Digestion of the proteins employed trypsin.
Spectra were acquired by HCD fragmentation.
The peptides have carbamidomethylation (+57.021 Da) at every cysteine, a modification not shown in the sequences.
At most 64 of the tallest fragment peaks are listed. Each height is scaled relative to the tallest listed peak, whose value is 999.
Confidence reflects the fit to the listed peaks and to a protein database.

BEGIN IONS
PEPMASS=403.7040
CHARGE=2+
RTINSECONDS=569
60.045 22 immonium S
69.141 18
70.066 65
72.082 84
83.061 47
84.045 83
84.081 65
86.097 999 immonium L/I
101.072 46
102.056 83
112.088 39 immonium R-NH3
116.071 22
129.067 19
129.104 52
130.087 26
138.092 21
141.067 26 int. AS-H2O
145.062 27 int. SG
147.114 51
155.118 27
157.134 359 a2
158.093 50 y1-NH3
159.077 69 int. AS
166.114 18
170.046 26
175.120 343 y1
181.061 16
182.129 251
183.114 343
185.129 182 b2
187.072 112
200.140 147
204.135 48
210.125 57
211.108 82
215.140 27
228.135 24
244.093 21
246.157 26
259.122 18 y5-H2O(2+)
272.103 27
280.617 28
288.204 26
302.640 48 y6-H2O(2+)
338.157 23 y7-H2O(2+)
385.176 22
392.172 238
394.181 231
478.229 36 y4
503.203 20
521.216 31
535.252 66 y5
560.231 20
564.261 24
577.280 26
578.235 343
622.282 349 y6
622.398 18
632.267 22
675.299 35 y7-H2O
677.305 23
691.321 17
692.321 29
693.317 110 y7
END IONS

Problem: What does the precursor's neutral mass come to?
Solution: The expression (m/z − 1.00728) × 2 evaluates to 805.393 Da.

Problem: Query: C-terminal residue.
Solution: Arginine, written R.

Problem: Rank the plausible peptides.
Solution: LASGSTDR
Conf.: firm
Further peaks fit a co-eluting peptide: QVGEGCR, 2+, precursor 403.19. Ions: b2 = 228.135, y3 = 392.172, y4 = 521.216, y5 = 578.235, y6 = 677.305